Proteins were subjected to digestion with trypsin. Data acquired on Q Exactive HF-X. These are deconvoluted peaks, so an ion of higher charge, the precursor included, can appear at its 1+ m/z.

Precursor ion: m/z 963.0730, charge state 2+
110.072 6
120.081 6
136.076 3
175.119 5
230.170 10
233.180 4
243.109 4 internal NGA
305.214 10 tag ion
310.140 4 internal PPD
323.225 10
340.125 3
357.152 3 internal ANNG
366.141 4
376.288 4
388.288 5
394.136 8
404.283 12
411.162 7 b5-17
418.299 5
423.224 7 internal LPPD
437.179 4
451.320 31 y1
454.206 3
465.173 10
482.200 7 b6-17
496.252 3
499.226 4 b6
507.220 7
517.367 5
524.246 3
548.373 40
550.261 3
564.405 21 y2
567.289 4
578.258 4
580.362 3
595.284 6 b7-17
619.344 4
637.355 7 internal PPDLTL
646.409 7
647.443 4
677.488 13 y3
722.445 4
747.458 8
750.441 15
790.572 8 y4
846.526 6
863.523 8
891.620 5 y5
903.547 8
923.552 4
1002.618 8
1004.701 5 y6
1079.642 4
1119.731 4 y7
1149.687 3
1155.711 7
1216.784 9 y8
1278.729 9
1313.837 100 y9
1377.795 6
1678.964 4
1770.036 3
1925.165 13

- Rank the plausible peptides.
  AANNGALPPDLTLILK[TMTpro] [confident]

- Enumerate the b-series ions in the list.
  b6.